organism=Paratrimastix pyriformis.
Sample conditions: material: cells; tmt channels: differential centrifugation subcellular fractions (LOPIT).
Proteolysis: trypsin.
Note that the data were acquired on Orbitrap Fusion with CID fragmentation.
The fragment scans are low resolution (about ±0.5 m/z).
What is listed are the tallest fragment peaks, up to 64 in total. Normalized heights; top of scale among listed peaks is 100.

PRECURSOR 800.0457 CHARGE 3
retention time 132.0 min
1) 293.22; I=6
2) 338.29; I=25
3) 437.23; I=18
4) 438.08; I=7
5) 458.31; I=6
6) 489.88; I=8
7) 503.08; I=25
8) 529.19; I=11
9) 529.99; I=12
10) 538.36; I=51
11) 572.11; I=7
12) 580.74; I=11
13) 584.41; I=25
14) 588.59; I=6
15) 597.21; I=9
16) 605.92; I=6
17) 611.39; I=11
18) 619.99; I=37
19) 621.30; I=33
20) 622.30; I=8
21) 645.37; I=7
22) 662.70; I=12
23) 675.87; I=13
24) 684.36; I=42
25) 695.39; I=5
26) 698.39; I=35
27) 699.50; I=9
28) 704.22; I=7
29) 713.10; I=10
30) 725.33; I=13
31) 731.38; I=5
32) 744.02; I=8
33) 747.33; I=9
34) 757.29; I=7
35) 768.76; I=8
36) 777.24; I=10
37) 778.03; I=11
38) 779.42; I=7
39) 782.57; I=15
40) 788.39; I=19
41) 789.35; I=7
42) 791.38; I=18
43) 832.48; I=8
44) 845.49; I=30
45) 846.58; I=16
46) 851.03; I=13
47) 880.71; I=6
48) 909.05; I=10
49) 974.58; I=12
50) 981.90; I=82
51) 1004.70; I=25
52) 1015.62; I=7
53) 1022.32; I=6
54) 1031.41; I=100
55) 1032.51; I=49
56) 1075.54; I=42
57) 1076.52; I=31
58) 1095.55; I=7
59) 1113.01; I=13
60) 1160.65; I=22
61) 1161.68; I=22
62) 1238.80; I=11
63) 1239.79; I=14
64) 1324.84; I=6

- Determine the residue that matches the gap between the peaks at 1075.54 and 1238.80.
  Spacing 163.26 -> tyrosine (Y), residue mass 163.06.

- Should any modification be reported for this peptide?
  Yep: a TMT 6/10/11-plex tag on the N-terminus.

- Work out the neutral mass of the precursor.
  Evaluating 3 × (m/z − 1.00728) gives 2397.115 Da.

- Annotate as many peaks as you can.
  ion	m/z
y2	338.29
y3	437.23
y3 isotope	438.08
b2	458.31
b8++	538.36
y9++	580.74
y4	584.41
b9++	619.99
b3	621.30
b3 isotope	622.30
y10++	662.70
b10++	684.36
y5	698.39
y5 isotope	699.50
b11++	713.10
b12++	777.24
b5	832.48
y6	845.49
y6 isotope	846.58
b13++	851.03
y7	974.58
b15++	981.90
b7	1004.70
y8 or b16++	1031.41
b8	1075.54
b8 isotope	1076.52
y9	1160.65
b9	1238.80

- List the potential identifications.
  [+229.1629]-IDYPNGDAYEGEFNFVYR
Confidence: high, 99%

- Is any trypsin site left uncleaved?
  None were missed.